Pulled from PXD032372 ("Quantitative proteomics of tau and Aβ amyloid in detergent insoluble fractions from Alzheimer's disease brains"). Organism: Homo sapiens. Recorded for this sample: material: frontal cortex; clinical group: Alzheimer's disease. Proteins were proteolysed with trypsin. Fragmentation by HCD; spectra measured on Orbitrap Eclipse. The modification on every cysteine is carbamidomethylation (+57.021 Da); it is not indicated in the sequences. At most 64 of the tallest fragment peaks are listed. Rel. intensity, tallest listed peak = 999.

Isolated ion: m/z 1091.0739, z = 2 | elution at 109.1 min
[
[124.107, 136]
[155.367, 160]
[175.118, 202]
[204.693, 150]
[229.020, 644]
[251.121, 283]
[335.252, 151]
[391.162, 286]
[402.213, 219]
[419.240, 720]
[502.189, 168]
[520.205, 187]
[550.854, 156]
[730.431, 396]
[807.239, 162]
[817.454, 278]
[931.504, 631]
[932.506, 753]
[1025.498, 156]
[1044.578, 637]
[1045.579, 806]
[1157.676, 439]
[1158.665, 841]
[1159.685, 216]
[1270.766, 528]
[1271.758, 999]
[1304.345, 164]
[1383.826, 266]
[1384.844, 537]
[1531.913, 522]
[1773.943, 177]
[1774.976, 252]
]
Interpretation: MFENEFLLLLNSPTIPFR
Confidence in the match: 0.99
Other possibilities: none in contention
Theoretical neutral mass: 2180.1340 Da | Precursor error: -0.3 ppm | Intensity explained: 48% | Bonds covered: 9 of 17 | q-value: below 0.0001 | Precursor neutral mass: 2180.133 Da | Residues whose order the peaks leave open: M1-F6, P13-I15, P16-F17
Fragment annotation:
m/z 1045.579: y9 isotope
m/z 419.240: y3
m/z 1044.578: y9
m/z 931.504: y8
m/z 1270.766: y11
m/z 1157.676: y10
m/z 730.431: y6
m/z 391.162: FEN internal
m/z 251.121: a2
m/z 817.454: y7
m/z 1383.826: y12
m/z 402.213: y3-17
m/z 175.118: y1
m/z 520.205: FENE internal